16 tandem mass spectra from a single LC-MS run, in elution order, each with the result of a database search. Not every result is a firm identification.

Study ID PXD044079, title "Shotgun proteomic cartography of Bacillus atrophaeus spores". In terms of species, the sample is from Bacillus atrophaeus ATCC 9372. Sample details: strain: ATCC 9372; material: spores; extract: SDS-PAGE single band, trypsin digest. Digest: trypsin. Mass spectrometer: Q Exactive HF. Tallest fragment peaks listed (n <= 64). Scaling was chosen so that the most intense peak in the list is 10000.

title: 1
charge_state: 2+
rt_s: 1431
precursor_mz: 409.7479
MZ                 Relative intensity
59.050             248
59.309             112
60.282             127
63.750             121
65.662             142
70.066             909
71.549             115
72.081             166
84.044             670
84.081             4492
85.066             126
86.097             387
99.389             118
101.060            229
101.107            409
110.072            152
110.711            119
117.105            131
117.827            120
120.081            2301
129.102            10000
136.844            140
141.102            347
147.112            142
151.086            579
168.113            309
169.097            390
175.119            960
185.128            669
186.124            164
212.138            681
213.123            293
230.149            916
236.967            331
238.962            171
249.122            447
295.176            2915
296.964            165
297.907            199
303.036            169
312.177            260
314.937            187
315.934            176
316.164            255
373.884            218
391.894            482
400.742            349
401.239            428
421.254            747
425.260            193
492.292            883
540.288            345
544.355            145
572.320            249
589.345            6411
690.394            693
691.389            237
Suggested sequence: KTPAFVR - 0.99
Bond coverage: 5 of 6 | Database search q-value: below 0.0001 | Stretches of unproven order: F5-V6
Fragment ions: 589.345 is y5; 84.081 is K-17 immonium; 295.176 is y5^2; 120.081 is F immonium; 175.119 is y1; 230.149 is b2; 70.066 is P immonium; 492.292 is y4; 421.254 is y3; 690.394 is y6; 212.138 is b2-18; 101.107 is a1; 169.097 is internal PA; 400.742 is precursor-18^2; 141.102 is internal PA-28; 213.123 is b2-17; 316.164 is internal PAF; 572.320 is y5-17; 72.081 is V immonium

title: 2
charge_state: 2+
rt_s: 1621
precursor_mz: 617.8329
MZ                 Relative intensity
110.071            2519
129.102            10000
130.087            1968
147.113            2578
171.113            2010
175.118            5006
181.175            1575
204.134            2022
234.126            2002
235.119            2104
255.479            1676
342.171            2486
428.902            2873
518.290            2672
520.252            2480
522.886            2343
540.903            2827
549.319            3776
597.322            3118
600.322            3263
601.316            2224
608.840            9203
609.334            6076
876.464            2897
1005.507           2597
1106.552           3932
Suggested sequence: KTESGTISLNGK - 0.99
Bond coverage: 6 of 11 | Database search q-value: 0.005 | Stretches of unproven order: S4-I7, S8-N10
Fragment ions: 129.102 is y1-18; 608.840 is precursor-18^2; 609.334 is precursor-17^2; 1106.552 is y11; 876.464 is y9; 518.290 is y5; 1005.507 is y10; 147.113 is y1; 342.171 is b3-17; 204.134 is y2; 130.087 is y1-17

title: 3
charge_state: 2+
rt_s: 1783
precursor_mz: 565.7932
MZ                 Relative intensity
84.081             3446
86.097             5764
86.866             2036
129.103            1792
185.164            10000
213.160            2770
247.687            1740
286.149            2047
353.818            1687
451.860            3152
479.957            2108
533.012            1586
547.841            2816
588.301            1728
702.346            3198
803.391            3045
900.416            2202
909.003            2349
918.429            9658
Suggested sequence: VIDTNTPNTR - 0.90
Bond coverage: 4 of 9 | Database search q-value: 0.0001 | Stretches of unproven order: V1-I2, T6-R10
Fragment ions: 185.164 is a2; 918.429 is y8; 86.097 is L/I immonium; 702.346 is y6; 803.391 is y7; 213.160 is b2; 900.416 is y8-18; 286.149 is y5-17^2; 588.301 is y5

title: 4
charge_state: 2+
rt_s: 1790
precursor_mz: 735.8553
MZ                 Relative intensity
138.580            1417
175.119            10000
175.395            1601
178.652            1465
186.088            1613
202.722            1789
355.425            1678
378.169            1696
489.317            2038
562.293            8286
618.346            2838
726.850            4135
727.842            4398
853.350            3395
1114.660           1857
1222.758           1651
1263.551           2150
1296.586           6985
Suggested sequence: MTDFSRDESVKR - 0.90
Bond coverage: 4 of 11 | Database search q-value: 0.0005 | Stretches of unproven order: M1-D3, F4-D7, S9-K11
Fragment ions: 175.119 is y1; 562.293 is y9^2; 1296.586 is b11; 726.850 is precursor-18^2; 853.350 is b7; 618.346 is y5; 489.317 is y4

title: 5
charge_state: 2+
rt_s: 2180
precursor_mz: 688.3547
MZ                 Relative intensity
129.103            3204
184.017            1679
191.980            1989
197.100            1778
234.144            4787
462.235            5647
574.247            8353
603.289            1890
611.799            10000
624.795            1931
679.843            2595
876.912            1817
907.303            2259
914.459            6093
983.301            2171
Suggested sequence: NIRSEVNTPMSK - 0.60
Fragment ions: 914.459 is b8; 462.235 is y4; 234.144 is y2; 129.103 is y1-18; 679.843 is precursor-17^2

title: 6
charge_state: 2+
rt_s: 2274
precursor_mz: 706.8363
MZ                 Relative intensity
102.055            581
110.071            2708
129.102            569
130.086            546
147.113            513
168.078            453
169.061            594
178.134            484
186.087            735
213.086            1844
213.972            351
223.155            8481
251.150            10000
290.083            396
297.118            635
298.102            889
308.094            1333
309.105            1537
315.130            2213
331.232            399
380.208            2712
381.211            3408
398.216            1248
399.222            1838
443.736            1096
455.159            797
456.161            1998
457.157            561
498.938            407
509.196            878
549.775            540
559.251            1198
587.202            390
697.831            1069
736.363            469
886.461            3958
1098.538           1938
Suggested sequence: QGEPDPESNQALK - 0.90
Bond coverage: 5 of 12 | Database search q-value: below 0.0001 | Stretches of unproven order: Q1-G2, P4-D5, P6-Q10, A11-L12
Fragment ions: 886.461 is y8; 315.130 is b3; 1098.538 is y10; 443.736 is y8^2; 697.831 is precursor-18^2; 298.102 is b3-17; 509.196 is b5-18; 186.087 is b2; 297.118 is b3-18; 169.061 is b2-17; 102.055 is E immonium; 129.102 is y1-18; 130.086 is y1-17; 549.775 is y10^2; 147.113 is y1; 168.078 is b2-18; 331.232 is y3

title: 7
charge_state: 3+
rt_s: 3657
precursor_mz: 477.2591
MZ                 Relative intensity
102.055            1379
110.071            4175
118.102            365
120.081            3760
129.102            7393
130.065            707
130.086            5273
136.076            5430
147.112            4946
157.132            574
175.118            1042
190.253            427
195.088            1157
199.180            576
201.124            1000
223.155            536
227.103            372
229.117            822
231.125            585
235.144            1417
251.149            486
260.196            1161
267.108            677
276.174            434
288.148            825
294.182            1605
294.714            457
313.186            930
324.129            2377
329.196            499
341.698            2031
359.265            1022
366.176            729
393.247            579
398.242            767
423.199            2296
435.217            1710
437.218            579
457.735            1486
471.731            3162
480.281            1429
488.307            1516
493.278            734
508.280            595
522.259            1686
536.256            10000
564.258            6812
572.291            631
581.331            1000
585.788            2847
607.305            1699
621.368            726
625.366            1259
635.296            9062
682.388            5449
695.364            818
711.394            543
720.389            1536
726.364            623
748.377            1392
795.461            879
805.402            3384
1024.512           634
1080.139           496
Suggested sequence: RMFEAIGHEVLK - 0.99
Bond coverage: 10 of 11 | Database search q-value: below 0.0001 | Stretches of unproven order: R1-M2
Fragment ions: 536.256 is b9^2; 635.296 is b5; 129.102 is y1-18; 564.258 is b4; 682.388 is y6; 130.086 is y1-17; 147.112 is y1; 110.071 is H immonium; 120.081 is F immonium; 805.402 is b7; 471.731 is b8^2; 585.788 is b10^2; 324.129 is internal GHE; 423.199 is internal GHEV; 341.698 is y6^2; 435.217 is b3; 607.305 is a5; 720.389 is a6; 488.307 is y4; 748.377 is b6; 102.055 is E immonium; 625.366 is y5; 260.196 is y2; 195.088 is internal GH; 359.265 is y3; 201.124 is internal EV-28; 313.186 is y5^2; 288.148 is b2; 229.117 is internal EV; 398.242 is y7^2; 366.176 is b6-17^2; 267.108 is internal HE

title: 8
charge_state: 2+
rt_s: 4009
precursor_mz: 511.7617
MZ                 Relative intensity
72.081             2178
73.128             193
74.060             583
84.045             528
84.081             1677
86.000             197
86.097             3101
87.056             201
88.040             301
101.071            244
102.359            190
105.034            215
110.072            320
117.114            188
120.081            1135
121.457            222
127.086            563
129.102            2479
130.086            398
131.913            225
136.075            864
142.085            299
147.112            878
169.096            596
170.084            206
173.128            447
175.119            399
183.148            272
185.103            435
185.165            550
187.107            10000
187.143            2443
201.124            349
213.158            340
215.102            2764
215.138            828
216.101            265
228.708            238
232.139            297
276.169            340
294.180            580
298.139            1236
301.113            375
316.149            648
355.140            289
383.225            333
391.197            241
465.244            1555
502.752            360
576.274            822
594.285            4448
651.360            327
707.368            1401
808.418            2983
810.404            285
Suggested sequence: DVTIEGNFK - 0.99
Bond coverage: 6 of 8 | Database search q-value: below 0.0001 | Stretches of unproven order: D1-V2, G6-N7
Fragment ions: 187.107 is a2; 594.285 is y5; 86.097 is L/I immonium; 808.418 is y7; 215.102 is b2; 129.102 is y1-18; 187.143 is internal TI-28; 72.081 is V immonium; 84.081 is K-17 immonium; 465.244 is y4; 707.368 is y6; 298.139 is b3-18; 120.081 is F immonium; 147.112 is y1; 215.138 is internal TI; 576.274 is y5-18; 316.149 is b3; 74.060 is T immonium; 294.180 is y2; 84.045 is E-18 immonium; 173.128 is internal VT-28; 130.086 is y1-17; 301.113 is internal EGN; 502.752 is precursor-18^2; 201.124 is internal VT; 276.169 is y2-18; 88.040 is a1; 391.197 is y3-17; 87.056 is N immonium

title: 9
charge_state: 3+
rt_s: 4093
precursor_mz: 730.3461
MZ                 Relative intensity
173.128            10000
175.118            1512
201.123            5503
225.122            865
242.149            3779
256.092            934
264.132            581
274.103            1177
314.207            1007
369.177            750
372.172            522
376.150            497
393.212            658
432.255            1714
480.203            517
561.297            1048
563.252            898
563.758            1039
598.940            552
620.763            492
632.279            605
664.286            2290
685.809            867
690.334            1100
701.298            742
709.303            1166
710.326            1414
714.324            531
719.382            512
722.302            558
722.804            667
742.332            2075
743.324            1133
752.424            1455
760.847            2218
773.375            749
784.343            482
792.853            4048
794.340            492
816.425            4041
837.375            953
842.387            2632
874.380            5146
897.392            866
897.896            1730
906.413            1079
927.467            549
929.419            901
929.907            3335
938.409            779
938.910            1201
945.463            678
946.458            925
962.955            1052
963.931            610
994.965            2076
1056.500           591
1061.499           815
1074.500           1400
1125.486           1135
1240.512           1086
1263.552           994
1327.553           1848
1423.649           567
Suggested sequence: SIIQYTGVSDC[+57.0215]KM[+15.9949]EEGSLR - 0.99
Bond coverage: 13 of 18 | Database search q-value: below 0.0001 | Stretches of unproven order: S1-I2, G7-V8, C11-K12, G16-L18
Fragment ions: 173.128 is a2; 201.123 is b2; 874.380 is y15^2; 792.853 is y14^2; 242.149 is internal IQ; 929.907 is y16-17^2; 842.387 is y15-64^2; 664.286 is y11^2; 760.847 is y14-64^2; 994.965 is y17^2; 742.332 is y13^2; 1327.553 is y11; 432.255 is y4; 175.118 is y1; 710.326 is y13-64^2; 938.910 is y16^2+i; 274.103 is internal EGS; 1125.486 is y9; 690.334 is y6; 1240.512 is y10; 906.413 is y16-64^2; 962.955 is y17-64^2; 561.297 is y5; 563.758 is y9^2+i; 314.207 is b3; 1263.552 is y11-64; 837.375 is y7; 256.092 is internal EGS-18; 929.419 is y16-18^2; 563.252 is y9^2; 1061.499 is y9-64; 938.409 is y16^2; 773.375 is y7-64; 632.279 is y11-64^2; 620.763 is y10^2; 784.343 is y14-17^2

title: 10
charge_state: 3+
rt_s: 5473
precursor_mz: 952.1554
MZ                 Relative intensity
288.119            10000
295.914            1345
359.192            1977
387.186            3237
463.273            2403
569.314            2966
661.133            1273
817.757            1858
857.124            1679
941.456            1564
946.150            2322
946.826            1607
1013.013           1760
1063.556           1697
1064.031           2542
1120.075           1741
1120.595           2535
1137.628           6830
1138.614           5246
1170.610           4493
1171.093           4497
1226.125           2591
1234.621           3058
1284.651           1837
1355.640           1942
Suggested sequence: TGEVQTLTEKIEEAGMPDHVKETALK - 0.90
Bond coverage: 8 of 25 | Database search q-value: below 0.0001 | Stretches of unproven order: T1-E3, E9-M16, P17-D18, H19-K26
Fragment ions: 288.119 is b3; 1137.628 is y10; 1170.610 is y21^2; 387.186 is b4; 1234.621 is y22^2; 569.314 is y10^2; 1226.125 is y22-17^2; 1120.595 is y10-17; 463.273 is y8^2; 946.150 is precursor-18^3; 359.192 is a4; 1013.013 is y18^2; 1120.075 is y20^2; 1063.556 is y19^2; 941.456 is b9-18

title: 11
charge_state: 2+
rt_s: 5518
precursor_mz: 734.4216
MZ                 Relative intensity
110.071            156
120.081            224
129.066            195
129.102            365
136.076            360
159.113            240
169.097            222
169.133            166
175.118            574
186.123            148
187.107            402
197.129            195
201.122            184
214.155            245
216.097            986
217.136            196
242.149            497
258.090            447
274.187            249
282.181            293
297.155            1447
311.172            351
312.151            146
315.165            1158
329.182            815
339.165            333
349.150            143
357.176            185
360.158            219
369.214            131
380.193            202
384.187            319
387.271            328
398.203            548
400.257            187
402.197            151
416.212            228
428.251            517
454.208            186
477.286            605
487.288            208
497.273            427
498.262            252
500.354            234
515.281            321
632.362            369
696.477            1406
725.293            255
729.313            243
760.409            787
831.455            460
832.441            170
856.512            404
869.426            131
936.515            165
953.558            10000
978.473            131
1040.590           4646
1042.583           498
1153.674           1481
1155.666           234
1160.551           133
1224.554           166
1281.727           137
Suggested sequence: VSQLSPC[+57.0215]PVLIVR - 0.99
Bond coverage: 10 of 12 | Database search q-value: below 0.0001 | Stretches of unproven order: V1-S2, P8-V9
Fragment ions: 953.558 is y8; 1040.590 is y9; 1153.674 is y10; 297.155 is b3-18; 696.477 is y6; 315.165 is b3; 216.097 is internal SQ; 329.182 is internal SQL; 477.286 is y8^2; 175.118 is y1; 428.251 is b4; 242.149 is internal QL; 258.090 is internal PC[+57.0215]; 497.273 is b5-18; 856.512 is y7; 187.107 is b2; 632.362 is y11-18^2; 311.172 is internal SQL-18; 387.271 is y3; 515.281 is b5; 274.187 is y2; 214.155 is internal QL-28; 159.113 is a2; 500.354 is y4; 416.212 is internal SQLS; 169.097 is b2-18; 487.288 is a5; 197.129 is internal PV; 400.257 is a4; 454.208 is internal PC[+57.0215]PV; 201.122 is internal LS; 169.133 is internal PV-28; 1281.727 is y11

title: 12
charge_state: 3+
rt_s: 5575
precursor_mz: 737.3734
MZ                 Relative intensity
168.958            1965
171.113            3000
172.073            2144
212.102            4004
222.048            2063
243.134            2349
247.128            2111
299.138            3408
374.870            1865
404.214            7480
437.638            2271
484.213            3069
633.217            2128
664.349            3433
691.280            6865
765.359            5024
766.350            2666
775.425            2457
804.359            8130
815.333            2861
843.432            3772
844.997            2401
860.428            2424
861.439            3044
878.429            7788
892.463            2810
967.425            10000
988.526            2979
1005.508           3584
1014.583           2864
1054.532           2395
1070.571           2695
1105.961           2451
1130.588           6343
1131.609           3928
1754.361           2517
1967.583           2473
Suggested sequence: HHSDVDIYIAALDEKLNEK - 0.90
Bond coverage: 5 of 18 | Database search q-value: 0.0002 | Stretches of unproven order: H1-D6, L12-K19
Fragment ions: 967.425 is b8; 804.359 is b7; 691.280 is b6; 1130.588 is y10; 484.213 is b8^2; 988.526 is y8; 243.134 is y4-18^2; 247.128 is a2

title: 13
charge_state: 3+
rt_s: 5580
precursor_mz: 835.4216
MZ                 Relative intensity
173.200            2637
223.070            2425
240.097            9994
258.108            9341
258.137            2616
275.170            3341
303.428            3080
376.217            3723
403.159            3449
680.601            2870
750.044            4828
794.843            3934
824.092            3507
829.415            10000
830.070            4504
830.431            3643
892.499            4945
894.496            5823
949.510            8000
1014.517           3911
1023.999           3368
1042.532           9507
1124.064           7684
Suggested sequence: EQYGEDYLKEQVKYELLTQK - 0.90
Bond coverage: 6 of 19 | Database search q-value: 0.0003 | Stretches of unproven order: E1-Q2, G4-E5, D6-K13, Y14-L17, Q19-K20
Fragment ions: 829.415 is precursor-18^3; 240.097 is b2-18; 1042.532 is y17^2; 258.108 is b2; 949.510 is y15^2; 1124.064 is y18^2; 894.496 is y7; 376.217 is y3; 403.159 is b3-18; 275.170 is y2

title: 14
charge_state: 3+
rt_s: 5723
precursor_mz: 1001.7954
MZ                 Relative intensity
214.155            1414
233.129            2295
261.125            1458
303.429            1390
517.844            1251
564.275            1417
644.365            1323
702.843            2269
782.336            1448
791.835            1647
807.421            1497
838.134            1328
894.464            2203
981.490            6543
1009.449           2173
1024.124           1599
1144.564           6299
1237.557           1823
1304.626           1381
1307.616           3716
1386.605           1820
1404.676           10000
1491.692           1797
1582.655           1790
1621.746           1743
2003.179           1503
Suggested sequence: QIGQFNHNSPMEESPYYSSYQEIVR - 0.90
Bond coverage: 8 of 24 | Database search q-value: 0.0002 | Stretches of unproven order: Q1-E13, Q21-R25
Fragment ions: 1404.676 is y11; 981.490 is y8; 1144.564 is y9; 1307.616 is y10; 702.843 is y11^2; 894.464 is y7; 1009.449 is b9-17; 1237.557 is b11-17; 1491.692 is y12; 1582.655 is b14-17; 791.835 is b14-17^2; 807.421 is y6; 564.275 is y9-17^2; 214.155 is a2; 644.365 is y5

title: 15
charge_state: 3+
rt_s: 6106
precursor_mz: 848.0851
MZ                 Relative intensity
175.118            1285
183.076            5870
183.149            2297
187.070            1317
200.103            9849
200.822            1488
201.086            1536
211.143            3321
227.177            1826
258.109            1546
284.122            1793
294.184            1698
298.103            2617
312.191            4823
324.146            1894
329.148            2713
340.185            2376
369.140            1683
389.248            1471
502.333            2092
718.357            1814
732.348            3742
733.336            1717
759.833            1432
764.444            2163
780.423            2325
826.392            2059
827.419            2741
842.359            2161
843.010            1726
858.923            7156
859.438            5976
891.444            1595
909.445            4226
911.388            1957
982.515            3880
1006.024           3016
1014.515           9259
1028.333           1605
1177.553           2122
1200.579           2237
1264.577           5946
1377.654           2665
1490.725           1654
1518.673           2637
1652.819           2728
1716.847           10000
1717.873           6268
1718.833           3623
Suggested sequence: AQEGEPLTPELLSSM[+15.9949]YYDLNKK - 0.99
Bond coverage: 11 of 21 | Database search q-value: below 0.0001 | Stretches of unproven order: A1-Q2, G4-E5, P6-L7, P9-L11, S14-Y16, Y17-D18, N20-K22
Fragment ions: 1716.847 is y14; 200.103 is b2; 1014.515 is y17^2; 858.923 is y14^2; 1264.577 is y10; 183.076 is b2-17; 312.191 is internal PLT; 909.445 is y15^2; 982.515 is y17-64^2; 211.143 is internal PL; 329.148 is b3; 1377.654 is y11; 340.185 is internal EPL; 780.423 is y6; 183.149 is internal PL-28; 1200.579 is y10-64; 1177.553 is y9; 502.333 is y4; 826.392 is b8; 227.177 is internal LL; 284.122 is internal GEP; 369.140 is b4-17; 258.109 is internal QE; 389.248 is y3; 187.070 is internal EG

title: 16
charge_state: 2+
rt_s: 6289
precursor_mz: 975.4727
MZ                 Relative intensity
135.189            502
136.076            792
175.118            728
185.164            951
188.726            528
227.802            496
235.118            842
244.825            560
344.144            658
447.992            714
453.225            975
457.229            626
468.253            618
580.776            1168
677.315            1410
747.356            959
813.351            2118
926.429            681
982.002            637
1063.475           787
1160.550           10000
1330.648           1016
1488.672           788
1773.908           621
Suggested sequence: IVEDYGIPHISTGDMFR - 0.99
Bond coverage: 9 of 16 | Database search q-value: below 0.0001 | Stretches of unproven order: I1-D4, S11-D14, M15-F16
Fragment ions: 1160.550 is y10; 813.351 is y7; 677.315 is b6; 580.776 is y10^2; 1330.648 is y12; 453.225 is y3; 747.356 is y13^2; 185.164 is a2; 235.118 is internal PH; 136.076 is Y immonium; 1063.475 is y9; 175.118 is y1; 926.429 is y8; 344.144 is internal VED; 457.229 is b4